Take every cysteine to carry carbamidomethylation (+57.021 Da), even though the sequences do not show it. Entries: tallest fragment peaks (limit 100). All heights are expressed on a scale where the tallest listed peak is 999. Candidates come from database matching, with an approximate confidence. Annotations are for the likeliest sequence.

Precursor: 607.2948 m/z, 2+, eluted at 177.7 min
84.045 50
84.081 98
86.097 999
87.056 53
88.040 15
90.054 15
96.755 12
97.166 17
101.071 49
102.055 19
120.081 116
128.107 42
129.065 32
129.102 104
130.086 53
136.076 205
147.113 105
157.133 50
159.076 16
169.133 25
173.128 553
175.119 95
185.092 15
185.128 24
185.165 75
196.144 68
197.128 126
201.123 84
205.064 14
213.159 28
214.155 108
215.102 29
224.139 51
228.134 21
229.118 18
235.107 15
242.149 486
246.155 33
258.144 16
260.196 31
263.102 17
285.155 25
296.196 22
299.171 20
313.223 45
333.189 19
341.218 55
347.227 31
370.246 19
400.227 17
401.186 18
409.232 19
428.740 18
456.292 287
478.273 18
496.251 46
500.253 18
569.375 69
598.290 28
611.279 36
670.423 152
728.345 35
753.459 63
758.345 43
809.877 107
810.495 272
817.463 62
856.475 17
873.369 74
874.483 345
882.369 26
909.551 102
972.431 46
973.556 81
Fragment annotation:
- 175.119: y1 +R
- 333.189: y3 +AS
- 496.251: y4 +Y
- 611.279: y5 +D
- 758.345: y6 +F
- 873.369: y7 +D
- 242.149: b2 +QL
- 341.218: b3 +V
- 224.139: b2-H2O
- 101.071: a1
- 214.155: a2
- 313.223: a3
- 598.290: prec-H2O++
- 159.076: AS internal
- 185.165: LV-CO internal
- 213.159: LV internal
- 215.102: VD internal
- 235.107: YA internal
- 263.102: DF internal
- 84.045: Imm-Q-NH3
- 86.097: Imm-L/I
- 88.040: Imm-D
- 120.081: Imm-F
- 136.076: Imm-Y
Sequences that fit:
* QLVDFDYASR | 0.99
Modified residues: none | Backbone bonds with an ion: 7 of 9 | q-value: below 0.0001 | From protein: Alpha-mannosidase (TRIADDRAFT_63890, B3RW05) | Protein positions: 422-431 | Observed mass: 1212.575 Da | Residues whose order the peaks leave open: Q1-L2, A8-S9

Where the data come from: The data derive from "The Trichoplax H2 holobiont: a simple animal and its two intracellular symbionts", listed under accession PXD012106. The sample was obtained from Trichoplax sp. H2. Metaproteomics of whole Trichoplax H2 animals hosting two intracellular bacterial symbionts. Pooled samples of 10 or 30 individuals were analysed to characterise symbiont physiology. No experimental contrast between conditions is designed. Conditions of this sample: material: whole animals. For digestion, trypsin was used. Spectra from Q Exactive, fragmentation method HCD.